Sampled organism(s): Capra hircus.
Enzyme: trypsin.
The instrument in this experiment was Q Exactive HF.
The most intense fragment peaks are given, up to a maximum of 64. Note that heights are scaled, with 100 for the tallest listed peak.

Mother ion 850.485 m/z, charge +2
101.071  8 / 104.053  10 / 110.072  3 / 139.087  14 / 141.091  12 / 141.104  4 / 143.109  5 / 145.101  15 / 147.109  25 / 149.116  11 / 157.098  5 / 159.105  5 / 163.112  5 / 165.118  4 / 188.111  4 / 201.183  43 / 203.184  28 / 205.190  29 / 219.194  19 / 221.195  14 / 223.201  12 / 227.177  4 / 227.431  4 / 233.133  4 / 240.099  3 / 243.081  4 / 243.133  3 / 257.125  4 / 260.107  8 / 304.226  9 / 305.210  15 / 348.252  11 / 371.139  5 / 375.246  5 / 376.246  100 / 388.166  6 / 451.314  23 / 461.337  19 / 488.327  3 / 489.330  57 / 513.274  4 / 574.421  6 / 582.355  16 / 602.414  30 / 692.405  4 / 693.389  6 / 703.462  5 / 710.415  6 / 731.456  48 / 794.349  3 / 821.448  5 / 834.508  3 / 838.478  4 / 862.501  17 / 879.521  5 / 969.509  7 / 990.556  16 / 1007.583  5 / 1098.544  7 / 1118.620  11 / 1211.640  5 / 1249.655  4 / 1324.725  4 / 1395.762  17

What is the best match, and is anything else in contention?
[+304.2054]-ALLEMQQMK[+304.2054] 99%

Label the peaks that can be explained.
101.07  Imm-Q
104.05  Imm-M
243.13  internal LE
257.13  internal QQ
260.11  internal MQ
305.21  whole tag
348.25  a1
376.25  b1
388.17  internal MQQ
451.31  y1
461.34  a2
489.33  b2
574.42  a3
582.36  y2
602.41  b3
692.41  y3-H2O
693.39  y3-NH3
703.46  a4
710.42  y3
731.46  b4
821.45  y4-NH3
834.51  a5
838.48  y4
862.50  b5
969.51  y5
990.56  b6
1098.54  y6
1118.62  b7
1211.64  y7
1249.66  b8
1324.73  y8

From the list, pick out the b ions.
b1, b2, b3, b4, b5, b6, b7 and b8.

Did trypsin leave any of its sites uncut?
No, none.